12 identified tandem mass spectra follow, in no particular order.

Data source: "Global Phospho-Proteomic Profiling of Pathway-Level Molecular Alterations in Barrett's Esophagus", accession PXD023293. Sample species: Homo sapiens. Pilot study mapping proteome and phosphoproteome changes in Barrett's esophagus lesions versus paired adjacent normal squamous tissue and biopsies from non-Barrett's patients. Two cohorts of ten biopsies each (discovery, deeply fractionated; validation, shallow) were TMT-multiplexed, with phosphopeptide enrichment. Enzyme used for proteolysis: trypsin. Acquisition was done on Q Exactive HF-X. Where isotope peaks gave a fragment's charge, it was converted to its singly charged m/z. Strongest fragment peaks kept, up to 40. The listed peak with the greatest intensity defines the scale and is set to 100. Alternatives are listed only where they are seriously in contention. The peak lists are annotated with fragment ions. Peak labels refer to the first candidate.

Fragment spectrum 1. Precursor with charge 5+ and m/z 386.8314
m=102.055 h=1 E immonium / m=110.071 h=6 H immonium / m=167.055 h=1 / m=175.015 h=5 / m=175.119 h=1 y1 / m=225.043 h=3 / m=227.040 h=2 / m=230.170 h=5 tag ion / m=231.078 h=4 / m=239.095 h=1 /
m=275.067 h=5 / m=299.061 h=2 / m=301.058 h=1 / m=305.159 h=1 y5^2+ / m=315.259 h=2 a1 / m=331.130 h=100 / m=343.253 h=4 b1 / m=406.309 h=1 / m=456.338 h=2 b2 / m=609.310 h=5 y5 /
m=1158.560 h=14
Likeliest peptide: (tmt)-LIELK(tmt)EHPAHER 90%
PTMs: a TMT 6/10/11-plex tag on the N-terminus and a TMT 6/10/11-plex tag on K5
Molecular formula: C81[13C]8H146N22[15N]2O23
Theoretical neutral mass: 1929.1202 Da
Cleavages seen: 4 of 11
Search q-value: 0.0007

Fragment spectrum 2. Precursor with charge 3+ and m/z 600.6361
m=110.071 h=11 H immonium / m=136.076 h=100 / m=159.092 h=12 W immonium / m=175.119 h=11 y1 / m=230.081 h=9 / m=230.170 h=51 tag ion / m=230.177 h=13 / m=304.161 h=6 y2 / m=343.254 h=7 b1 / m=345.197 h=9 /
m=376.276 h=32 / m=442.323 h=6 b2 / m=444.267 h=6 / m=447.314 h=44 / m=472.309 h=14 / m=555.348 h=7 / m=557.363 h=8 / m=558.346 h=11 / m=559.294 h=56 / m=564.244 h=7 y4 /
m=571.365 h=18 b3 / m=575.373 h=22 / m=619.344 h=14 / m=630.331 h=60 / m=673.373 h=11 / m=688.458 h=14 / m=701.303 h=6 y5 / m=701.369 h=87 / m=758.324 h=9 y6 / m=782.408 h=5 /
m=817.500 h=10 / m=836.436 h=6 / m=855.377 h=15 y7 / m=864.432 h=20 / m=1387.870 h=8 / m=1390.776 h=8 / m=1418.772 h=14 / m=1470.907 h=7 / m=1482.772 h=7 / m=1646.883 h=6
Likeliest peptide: (tmt)-LVEWTSPGHMEER 90%
PTMs: a TMT 6/10/11-plex tag on the N-terminus
Molecular formula: C76[13C]4H123N20[15N]O24S
Theoretical neutral mass: 1798.8875 Da
Cleavages seen: 9 of 12
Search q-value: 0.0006

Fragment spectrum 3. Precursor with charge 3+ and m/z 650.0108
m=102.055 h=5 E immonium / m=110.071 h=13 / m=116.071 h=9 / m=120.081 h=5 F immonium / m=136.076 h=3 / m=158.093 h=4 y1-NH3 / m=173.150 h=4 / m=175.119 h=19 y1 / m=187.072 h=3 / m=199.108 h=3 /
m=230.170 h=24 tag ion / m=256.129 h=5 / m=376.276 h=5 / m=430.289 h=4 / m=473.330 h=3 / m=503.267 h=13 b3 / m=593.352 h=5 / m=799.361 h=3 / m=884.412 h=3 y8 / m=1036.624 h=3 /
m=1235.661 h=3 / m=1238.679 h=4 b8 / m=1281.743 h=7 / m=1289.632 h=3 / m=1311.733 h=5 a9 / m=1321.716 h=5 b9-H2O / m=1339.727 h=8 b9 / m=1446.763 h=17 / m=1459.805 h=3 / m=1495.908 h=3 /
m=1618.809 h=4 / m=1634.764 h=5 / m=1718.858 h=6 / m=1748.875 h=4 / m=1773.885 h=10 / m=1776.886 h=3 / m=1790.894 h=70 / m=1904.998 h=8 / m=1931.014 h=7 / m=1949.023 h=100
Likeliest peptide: (tmt)-TGDK(tmt)GFSSTFTGER 90%
PTMs: a TMT 6/10/11-plex tag on the N-terminus and a TMT 6/10/11-plex tag on K4
Molecular formula: C79[13C]8H136N20[15N]2O28
Theoretical neutral mass: 1947.0104 Da
Cleavages seen: 5 of 13
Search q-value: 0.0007

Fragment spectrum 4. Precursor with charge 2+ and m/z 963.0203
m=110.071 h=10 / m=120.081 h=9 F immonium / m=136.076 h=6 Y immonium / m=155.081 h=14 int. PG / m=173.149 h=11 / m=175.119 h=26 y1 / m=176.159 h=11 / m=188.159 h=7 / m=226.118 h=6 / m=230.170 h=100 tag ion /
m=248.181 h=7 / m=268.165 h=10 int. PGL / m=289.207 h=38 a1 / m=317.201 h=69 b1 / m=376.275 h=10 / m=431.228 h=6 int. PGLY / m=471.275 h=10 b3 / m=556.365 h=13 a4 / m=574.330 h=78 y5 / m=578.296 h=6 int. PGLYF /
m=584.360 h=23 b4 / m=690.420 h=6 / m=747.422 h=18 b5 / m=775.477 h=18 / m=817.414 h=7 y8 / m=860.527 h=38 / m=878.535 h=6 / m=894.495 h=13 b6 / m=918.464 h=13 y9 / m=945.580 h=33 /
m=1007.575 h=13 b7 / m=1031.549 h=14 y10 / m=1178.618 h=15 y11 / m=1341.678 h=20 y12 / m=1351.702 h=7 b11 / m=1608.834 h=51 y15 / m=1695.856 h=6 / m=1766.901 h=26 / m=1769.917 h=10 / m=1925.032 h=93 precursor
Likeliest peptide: (tmt)-SPGLYFLTAGDQGTLR 99%
PTMs: a TMT 6/10/11-plex tag on the N-terminus
Molecular formula: C84[13C]4H138N21[15N]O26
Theoretical neutral mass: 1924.0257 Da
Cleavages seen: 9 of 15
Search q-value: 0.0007

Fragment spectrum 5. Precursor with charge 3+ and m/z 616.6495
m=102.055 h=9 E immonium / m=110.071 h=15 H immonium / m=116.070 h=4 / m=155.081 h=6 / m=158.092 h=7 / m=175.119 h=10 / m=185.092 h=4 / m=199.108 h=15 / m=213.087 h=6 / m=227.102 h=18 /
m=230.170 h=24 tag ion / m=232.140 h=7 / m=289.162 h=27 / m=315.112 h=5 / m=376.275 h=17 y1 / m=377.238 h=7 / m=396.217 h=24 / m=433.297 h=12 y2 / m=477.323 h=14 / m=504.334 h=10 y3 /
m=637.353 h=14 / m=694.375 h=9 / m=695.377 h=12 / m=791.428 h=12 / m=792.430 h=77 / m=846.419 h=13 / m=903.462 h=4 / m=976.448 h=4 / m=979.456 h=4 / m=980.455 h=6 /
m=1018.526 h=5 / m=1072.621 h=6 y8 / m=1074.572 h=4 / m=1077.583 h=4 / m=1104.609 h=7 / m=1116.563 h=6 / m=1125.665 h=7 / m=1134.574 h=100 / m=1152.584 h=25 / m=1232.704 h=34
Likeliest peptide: (ac)-AEPDPSHPLETQAGK(tmt) 90%
PTMs: acetylation on the N-terminus and a TMT 6/10/11-plex tag on K15
Molecular formula: C77[13C]4H127N20[15N]O28
Theoretical neutral mass: 1846.9264 Da
Cleavages seen: 4 of 14
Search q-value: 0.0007

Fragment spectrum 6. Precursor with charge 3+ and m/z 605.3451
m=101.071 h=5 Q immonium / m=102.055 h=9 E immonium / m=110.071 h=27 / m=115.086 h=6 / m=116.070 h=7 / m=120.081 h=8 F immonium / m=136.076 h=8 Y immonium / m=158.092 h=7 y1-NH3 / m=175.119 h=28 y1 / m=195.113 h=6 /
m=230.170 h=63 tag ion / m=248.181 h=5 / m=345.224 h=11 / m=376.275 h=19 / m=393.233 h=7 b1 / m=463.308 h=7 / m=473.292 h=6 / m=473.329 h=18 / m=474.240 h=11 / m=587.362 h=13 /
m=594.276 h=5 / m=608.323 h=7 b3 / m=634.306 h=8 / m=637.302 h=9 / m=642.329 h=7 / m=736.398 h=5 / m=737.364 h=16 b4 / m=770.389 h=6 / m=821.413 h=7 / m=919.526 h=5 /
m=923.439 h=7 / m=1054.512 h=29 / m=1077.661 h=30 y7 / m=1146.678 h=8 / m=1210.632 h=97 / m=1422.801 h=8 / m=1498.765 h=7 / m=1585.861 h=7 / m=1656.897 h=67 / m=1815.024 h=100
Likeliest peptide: (tmt)-YSQEPIK(tmt)TFSR 90%
PTMs: a TMT 6/10/11-plex tag on the N-terminus and a TMT 6/10/11-plex tag on K7
Molecular formula: C77[13C]8H134N18[15N]2O23
Theoretical neutral mass: 1813.0140 Da
Cleavages seen: 4 of 10
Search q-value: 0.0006

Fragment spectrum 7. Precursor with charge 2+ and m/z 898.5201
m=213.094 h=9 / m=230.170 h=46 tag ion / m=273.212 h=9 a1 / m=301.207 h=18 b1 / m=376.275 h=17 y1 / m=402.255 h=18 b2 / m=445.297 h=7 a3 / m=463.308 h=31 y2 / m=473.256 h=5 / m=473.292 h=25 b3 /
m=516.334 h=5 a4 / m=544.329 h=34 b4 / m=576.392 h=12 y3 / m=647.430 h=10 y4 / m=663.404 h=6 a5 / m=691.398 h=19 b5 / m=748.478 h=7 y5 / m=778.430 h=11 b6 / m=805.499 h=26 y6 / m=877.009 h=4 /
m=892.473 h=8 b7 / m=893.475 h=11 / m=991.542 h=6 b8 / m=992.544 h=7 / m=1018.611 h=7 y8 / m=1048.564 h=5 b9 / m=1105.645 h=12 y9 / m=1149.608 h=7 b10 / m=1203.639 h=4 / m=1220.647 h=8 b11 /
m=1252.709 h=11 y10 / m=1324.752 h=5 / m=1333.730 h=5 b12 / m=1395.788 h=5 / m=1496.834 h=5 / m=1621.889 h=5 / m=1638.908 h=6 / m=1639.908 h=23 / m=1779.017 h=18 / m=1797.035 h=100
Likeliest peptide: (tmt)-ATAAFSNVGTAISK(tmt) 99%
PTMs: a TMT 6/10/11-plex tag on the N-terminus and a TMT 6/10/11-plex tag on K14
Molecular formula: C74[13C]8H136N18[15N]2O24
Theoretical neutral mass: 1795.0245 Da
Cleavages seen: 13 of 13
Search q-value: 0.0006

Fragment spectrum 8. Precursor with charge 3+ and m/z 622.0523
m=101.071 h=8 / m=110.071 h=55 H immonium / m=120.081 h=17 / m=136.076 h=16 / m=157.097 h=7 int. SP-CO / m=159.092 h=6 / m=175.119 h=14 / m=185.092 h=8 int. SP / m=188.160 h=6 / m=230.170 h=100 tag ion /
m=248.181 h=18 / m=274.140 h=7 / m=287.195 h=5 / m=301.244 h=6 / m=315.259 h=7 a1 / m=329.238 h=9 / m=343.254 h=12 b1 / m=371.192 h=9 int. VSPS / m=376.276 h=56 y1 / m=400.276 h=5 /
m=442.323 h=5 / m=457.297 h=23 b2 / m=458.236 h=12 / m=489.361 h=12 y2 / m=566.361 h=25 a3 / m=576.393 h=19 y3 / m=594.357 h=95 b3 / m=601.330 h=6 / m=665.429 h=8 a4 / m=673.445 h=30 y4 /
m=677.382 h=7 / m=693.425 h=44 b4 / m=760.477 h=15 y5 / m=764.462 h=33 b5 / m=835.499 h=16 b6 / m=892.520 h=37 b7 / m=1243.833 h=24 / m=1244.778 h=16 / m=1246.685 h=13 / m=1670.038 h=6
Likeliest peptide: (tmt)-LNHVAAGLVSPSLK(tmt) 99%
PTMs: a TMT 6/10/11-plex tag on the N-terminus and a TMT 6/10/11-plex tag on K14
Molecular formula: C79[13C]8H148N20[15N]2O22
Theoretical neutral mass: 1863.1348 Da
Cleavages seen: 12 of 13
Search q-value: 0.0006

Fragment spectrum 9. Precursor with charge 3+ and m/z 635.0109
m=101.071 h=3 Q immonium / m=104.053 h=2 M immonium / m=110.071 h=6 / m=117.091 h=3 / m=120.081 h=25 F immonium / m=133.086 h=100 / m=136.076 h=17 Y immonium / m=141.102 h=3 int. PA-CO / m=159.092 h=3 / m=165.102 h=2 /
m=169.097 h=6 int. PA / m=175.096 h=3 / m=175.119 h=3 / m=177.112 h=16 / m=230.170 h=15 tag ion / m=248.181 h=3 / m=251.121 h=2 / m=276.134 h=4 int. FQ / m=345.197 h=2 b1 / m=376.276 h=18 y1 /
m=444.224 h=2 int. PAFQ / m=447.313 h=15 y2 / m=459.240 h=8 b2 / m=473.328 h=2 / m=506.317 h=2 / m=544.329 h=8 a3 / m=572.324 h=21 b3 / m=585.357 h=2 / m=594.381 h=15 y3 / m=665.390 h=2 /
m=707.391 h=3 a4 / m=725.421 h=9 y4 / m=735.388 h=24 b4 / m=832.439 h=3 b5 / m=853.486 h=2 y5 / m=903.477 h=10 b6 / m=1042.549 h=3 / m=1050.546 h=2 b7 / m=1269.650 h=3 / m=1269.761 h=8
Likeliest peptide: (tmt)-DNIYPAFQMFAK(tmt) 99%
PTMs: a TMT 6/10/11-plex tag on the N-terminus and a TMT 6/10/11-plex tag on K12
Molecular formula: C84[13C]8H137N17[15N]2O22S
Theoretical neutral mass: 1902.0115 Da
Cleavages seen: 11 of 11
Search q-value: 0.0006

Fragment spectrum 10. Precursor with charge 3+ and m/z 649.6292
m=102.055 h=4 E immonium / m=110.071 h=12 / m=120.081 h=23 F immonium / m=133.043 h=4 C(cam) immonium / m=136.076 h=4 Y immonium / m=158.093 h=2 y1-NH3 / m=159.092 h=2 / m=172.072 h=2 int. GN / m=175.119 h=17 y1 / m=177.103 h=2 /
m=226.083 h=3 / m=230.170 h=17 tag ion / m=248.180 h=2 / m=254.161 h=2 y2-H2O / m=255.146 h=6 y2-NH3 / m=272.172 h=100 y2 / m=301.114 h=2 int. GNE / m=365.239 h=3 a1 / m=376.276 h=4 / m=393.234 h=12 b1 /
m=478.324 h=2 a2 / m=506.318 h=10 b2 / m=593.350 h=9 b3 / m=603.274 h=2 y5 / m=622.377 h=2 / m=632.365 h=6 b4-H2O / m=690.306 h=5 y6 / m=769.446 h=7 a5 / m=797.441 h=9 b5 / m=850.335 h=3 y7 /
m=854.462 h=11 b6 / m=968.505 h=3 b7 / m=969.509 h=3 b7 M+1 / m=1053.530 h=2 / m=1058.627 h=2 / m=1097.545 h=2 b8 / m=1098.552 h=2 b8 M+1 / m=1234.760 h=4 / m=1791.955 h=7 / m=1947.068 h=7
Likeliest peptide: (tmt)-YISGFGNEC(cam)SSEDPR 99%
PTMs: a TMT 6/10/11-plex tag on the N-terminus and carbamidomethylation on C9
Molecular formula: C79[13C]4H124N21[15N]O30S
Theoretical neutral mass: 1945.8679 Da
Cleavages seen: 11 of 14
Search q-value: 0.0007

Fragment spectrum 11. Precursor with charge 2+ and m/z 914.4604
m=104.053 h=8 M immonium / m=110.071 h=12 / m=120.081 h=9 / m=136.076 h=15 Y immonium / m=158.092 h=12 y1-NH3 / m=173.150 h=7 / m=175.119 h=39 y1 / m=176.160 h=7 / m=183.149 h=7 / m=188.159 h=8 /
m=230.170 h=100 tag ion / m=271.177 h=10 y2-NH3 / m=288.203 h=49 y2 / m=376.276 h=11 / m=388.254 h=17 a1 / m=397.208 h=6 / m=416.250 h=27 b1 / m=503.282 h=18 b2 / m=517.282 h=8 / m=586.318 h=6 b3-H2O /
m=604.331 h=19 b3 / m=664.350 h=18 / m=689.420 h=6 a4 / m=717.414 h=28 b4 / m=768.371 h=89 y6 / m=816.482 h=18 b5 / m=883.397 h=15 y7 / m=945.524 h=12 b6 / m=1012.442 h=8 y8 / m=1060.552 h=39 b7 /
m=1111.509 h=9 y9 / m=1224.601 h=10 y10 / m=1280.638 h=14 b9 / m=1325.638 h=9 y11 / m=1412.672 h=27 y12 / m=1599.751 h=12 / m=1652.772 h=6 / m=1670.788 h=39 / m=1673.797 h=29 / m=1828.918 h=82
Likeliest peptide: (tmt)-WSTLVEDYGMELR 99%
PTMs: a TMT 6/10/11-plex tag on the N-terminus
Molecular formula: C79[13C]4H127N18[15N]O25S
Theoretical neutral mass: 1826.9076 Da
Cleavages seen: 10 of 12
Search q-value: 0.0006

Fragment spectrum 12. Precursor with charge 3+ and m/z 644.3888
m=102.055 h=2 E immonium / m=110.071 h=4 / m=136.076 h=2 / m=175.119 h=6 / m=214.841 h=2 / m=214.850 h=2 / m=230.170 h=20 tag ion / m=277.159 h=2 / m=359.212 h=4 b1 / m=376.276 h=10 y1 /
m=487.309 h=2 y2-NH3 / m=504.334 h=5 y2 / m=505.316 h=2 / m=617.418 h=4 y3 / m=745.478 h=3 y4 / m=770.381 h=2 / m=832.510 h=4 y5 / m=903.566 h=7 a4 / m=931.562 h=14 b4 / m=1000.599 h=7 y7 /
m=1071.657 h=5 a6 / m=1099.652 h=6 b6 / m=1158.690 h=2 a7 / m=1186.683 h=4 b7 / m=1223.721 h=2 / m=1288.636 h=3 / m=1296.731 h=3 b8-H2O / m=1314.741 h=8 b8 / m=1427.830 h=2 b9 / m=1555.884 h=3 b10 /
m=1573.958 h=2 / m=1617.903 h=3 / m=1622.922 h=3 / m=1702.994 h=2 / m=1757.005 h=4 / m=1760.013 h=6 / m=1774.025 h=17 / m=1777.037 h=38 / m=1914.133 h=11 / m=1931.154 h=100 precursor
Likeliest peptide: (tmt)-ESK(tmt)QPASQLQK(tmt) 99%
PTMs: a TMT 6/10/11-plex tag on the N-terminus, a TMT 6/10/11-plex tag on K3 and a TMT 6/10/11-plex tag on K11
Molecular formula: C76[13C]12H150N19[15N]3O25
Theoretical neutral mass: 1930.1456 Da
Cleavages seen: 7 of 10
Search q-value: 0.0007